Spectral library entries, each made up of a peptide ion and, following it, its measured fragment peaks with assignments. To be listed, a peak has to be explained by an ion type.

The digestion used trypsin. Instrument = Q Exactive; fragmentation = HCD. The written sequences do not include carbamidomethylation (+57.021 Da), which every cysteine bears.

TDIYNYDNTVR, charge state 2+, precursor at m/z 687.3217
136.076 45 imm(Y)
158.093 4 y1-NH3
175.119 42 y1
189.087 29 a2
201.123 12 internal TV
217.082 82 b2
249.160 16 internal IY-CO
250.119 4 internal YN-CO
257.159 4 y2-NH3
274.187 8 y2
277.154 6 internal IY
278.114 15 internal YN
302.170 7 a3
312.155 5 b3-H2O
330.165 30 b3
375.233 6 y3
472.250 8 y4-NH3
489.277 53 y4
494.184 4 internal YDNT
604.304 42 y5
750.340 5 y6-NH3
767.366 47 y6
864.388 16 y7-NH3
881.409 100 y7
1027.447 10 y8-NH3
1044.471 99 y8
1157.550 16 y9
Match confidence: 0.99

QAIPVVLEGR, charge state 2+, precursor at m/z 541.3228
112.087 2 imm(R-NH3)
157.133 14 internal AI-CO
158.092 2 y1-NH3
169.133 16 internal PV-CO
172.108 16 a2
175.119 9 y1
182.092 30 b2-H2O
183.076 5 b2-NH3
185.129 3 internal AI
185.164 3 internal VL-CO
187.071 2 internal EG
197.128 13 internal PV
200.103 29 b2
213.159 2 internal VL
215.139 2 internal LE-CO
232.140 13 y2
243.133 4 internal LE
295.176 11 b3-H2O
296.159 9 b3-NH3
296.196 6 internal PVV
313.187 21 b3
361.181 3 y3
385.230 10 y7++
409.279 3 internal IPVV
474.269 10 y4
532.313 3 parent-H2O++
573.335 22 y5
672.405 9 y6
752.428 4 y7-NH3
769.455 100 y7
882.537 11 y8
Match confidence: 0.99